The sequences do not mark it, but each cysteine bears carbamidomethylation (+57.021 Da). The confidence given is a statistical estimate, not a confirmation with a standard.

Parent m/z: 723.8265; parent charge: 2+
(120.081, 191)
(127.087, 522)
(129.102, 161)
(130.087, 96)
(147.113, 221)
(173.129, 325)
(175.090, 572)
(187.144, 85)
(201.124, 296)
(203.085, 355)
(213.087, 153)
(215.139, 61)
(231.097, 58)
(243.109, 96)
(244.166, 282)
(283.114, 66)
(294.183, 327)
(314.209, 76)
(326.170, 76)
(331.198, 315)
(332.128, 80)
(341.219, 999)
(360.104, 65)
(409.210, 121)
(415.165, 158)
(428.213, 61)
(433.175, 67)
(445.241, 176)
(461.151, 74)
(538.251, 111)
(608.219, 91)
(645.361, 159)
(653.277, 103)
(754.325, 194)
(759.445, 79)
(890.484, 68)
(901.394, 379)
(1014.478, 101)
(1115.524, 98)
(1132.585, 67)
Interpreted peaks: 147.11: y(1) | 294.18: y(2) | 409.21: y(3) | 538.25: y(4) | 653.28: y(5) | 754.33: y(6) | 901.39: y(7) | 1014.48: y(8) | 1115.52: y(9) | 203.09: b(2) | 332.13: b(3) | 433.18: b(4) | 129.10: y(1)-18 | 130.09: y(1)-17 | 415.17: b(4)-18 | 175.09: a(2) | 187.14: int(TI-28) | 213.09: int(ET-18) | 215.14: int(TI) | 231.10: int(ET) | 360.10: int(DED) | 461.15: int(TDED) | 120.08: imm F
Interpretation: AMETIFTDEDFK
Estimated confidence: confident, 99%
Modifications: none; Calculated mass: 1445.6384 Da; Bond coverage: 10 of 11; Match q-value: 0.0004; Precursor neutral mass: 1445.638 Da; Order not fixed by the main ion series: A1-M2

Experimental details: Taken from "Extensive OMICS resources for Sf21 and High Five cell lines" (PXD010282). Organisms in this study: Spodoptera frugiperda and Trichoplusia ni. Recorded for this sample: strain: Sf21; material: cells; extract: tryptic peptides, high pH reversed-phase prefractionated; method: MaxQuant Andromeda peak list, HCD FTMS. Proteins were cut into peptides with trypsin. Fragment m/z values are singly charged equivalents where a charge could be assigned, and as recorded otherwise.